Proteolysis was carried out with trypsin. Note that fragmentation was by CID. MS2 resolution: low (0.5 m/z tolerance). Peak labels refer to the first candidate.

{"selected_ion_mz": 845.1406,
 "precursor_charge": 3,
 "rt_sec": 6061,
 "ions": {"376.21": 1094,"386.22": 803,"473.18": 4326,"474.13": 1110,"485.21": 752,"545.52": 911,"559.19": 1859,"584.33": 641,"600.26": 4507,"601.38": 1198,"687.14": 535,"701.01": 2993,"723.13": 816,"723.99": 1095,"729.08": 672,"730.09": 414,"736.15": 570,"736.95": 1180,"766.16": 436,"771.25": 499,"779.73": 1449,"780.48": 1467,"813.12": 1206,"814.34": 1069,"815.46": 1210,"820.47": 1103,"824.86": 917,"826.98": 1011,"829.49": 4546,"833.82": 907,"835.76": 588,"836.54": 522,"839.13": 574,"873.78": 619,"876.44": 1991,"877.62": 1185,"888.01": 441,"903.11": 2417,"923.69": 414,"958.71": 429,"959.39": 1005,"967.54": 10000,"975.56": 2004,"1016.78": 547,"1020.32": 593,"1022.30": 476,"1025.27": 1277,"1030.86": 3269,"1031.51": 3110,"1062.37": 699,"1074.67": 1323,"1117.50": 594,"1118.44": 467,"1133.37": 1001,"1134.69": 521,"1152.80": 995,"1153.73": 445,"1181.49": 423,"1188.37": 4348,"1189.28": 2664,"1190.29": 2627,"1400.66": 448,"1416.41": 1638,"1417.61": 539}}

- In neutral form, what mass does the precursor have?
  2532.400 Da, where the mass equals 3 times (m/z − 1.00728).

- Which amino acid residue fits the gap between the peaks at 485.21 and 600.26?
  The spacing of 115.05 matches aspartate (D), whose residue mass is 115.03.

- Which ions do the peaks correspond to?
  y13++ (967.54), b12++ (829.49), b4 (600.26), y2 (473.18), b15++ (1030.86), b9++ (701.01), b13++ (903.11), y6 (975.56), y5 (876.44), b11++ (779.73), y15++ (1074.67), y14++ (1025.27), y5 isotope (877.62), y2 isotope (474.13), b12-H2O++ (820.47), y1 (376.21), y8 (1133.37), b2 (386.22), b3 (485.21), y7 (1062.37), y3-NH3 (584.33), b6 (1117.50), prec-H2O+++ (839.13), b6 isotope (1118.44), b9 (1400.66)

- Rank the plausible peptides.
  1) [TMT6plex]-GVVDC[Carbamidomethyl]K[TMT6plex]PGEASVFQQPK[TMT6plex] [99%]

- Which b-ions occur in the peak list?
  b2, b3, b4, b6, b9, b11, b12, b13 and b15.

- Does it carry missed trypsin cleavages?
  No, none.

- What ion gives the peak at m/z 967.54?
  m/z 967.54 = y13++; the last 13 residues (CKPGEASVFQQPK), charge 2+.

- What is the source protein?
  Exocyst complex component 2 (Exoc2, Q9D4H1, Mus musculus), residues 634 to 650.